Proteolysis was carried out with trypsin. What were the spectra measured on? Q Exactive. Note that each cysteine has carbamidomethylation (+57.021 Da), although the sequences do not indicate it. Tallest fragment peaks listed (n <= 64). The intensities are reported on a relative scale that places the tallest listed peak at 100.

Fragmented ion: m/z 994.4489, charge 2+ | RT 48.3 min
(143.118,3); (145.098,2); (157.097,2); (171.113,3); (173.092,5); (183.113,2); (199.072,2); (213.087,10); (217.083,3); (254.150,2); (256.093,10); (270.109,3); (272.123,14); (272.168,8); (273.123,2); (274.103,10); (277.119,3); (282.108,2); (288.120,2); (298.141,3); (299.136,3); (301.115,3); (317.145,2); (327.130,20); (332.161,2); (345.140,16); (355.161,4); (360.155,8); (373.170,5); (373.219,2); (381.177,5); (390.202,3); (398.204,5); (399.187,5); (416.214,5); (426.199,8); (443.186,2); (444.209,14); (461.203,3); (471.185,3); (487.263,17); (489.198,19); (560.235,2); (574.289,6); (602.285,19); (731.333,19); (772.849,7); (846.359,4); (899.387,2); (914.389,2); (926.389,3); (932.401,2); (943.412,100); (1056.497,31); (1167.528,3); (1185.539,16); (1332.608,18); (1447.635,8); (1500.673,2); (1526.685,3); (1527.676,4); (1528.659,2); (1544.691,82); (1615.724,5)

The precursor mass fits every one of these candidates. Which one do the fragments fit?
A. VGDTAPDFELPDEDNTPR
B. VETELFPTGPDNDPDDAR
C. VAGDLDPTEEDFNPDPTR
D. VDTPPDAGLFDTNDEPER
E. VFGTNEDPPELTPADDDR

VGDTAPDFELPDEDNTPR, option A.

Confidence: secure
Peak assignments:
943.412 y8
1544.691 y13
1056.497 y9
731.333 y6
489.198 internal PDFE
602.285 y5
1332.608 y11
487.263 y4
345.140 internal GDTA
1185.539 y10
272.123 b3
444.209 b5
213.087 internal PD
256.093 internal GDT-H2O
274.103 internal GDT
426.199 b5-H2O
360.155 internal PDF
1447.635 y12
772.849 y13^2
173.092 internal TA
373.170 b4
416.214 a5
1615.724 y14
355.161 b4-H2O
1527.676 y13-H2O iso1
846.359 y7
277.119 internal FE
390.202 internal FEL
1526.685 y13-H2O
1167.528 y10-H2O
217.083 internal DT
270.109 internal DTA-H2O
926.389 y8-NH3
373.219 y3
199.072 internal DT-H2O
288.120 internal DTA
145.098 internal TA-CO
932.401 b9
914.389 b9-H2O
157.097 b2